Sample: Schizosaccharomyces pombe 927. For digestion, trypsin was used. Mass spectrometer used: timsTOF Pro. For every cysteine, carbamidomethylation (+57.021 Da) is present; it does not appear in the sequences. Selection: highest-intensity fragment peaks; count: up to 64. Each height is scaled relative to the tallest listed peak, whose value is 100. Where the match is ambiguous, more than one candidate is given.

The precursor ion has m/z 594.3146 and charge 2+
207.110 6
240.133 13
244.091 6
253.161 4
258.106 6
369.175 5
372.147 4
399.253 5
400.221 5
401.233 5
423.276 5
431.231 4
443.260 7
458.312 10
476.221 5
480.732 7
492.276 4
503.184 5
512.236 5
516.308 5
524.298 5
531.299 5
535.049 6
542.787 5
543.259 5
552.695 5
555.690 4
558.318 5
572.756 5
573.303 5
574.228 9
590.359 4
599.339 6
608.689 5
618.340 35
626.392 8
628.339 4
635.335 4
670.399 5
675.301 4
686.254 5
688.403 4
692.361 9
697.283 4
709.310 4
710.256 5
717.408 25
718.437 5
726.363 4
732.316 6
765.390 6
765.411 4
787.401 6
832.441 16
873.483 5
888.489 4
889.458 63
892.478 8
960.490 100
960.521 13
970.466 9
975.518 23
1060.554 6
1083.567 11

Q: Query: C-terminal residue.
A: Residue: arginine (R).

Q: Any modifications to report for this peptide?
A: None.

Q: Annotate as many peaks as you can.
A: 458.31 -> y4+ | 618.34 -> y5+ | 717.41 -> y6+ | 832.44 -> y7+ | 889.46 -> y8+ | 960.49 -> y9+

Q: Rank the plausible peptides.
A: NLAGDVCAVLR
Probability correct: 99%